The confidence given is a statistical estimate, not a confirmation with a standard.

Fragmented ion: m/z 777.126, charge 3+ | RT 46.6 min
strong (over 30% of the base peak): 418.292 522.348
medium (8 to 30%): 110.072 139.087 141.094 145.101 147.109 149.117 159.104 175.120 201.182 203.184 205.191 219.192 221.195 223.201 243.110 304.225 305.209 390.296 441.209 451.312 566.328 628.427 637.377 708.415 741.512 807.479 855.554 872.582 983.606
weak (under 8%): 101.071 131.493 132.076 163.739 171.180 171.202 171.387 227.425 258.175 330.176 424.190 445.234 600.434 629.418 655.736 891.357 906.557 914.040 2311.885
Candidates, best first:
* (+304.21)-LPILNQPTNQVVAN(+0.98)AK(+304.21): 99%
Modified residues: an iTRAQ 8-plex tag on the N-terminus, deamidation on N14 and an iTRAQ 8-plex tag on K16
Explained intensity: 49%
Cleavages seen: 11 of 15
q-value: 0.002
Neutral mass: 2328.356 Da
Fragment ions:
ion	m/z
imm(Q)	101.071
whole tag	305.209
a1	390.296
b1	418.292
y1	451.312
y2	522.348
PILNQ internal	566.328
a3	600.434
b3	628.427
y3	637.377
y4	708.415
b4	741.512
y5	807.479
b5	855.554
y6	906.557
b6	983.606

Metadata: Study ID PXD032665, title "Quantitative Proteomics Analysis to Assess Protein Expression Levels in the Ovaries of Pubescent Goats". The material is from Capra hircus. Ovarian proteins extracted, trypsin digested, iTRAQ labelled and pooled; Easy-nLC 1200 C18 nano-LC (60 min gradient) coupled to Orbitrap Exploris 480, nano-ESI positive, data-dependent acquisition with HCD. Experimental condition: strain: Anhui white goat; material: ovary; itraq mix: prepubertal and pubertal ovaries. The proteins underwent trypsin digestion.